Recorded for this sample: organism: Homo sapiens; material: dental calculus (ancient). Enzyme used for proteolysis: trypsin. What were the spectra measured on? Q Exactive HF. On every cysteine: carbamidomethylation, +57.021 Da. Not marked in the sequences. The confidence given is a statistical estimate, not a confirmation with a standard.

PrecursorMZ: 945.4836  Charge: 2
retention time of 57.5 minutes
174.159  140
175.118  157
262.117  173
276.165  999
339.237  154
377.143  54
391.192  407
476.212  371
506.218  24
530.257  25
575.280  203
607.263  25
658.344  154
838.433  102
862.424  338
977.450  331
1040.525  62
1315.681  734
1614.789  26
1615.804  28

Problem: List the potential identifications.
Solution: VDFNVPLKDGVVTDDTR
Est. probability: 99%
Not ruled out: nothing close

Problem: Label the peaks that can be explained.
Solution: 276.165 y2, 1315.681 y12, 391.192 y3, 476.212 b4, 862.424 y8, 977.450 y9, 575.280 b5, 262.117 FN internal, 175.118 y1, 339.237 PLK internal, 658.344 y12++, 838.433 y15++, 377.143 DFN internal, 1615.804 b15 isotope, 1614.789 b15, 607.263 y5, 506.218 y4

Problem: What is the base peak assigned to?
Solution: m/z 276.165 is due to y2, that is, the last 2 residues (TR), charge 1+.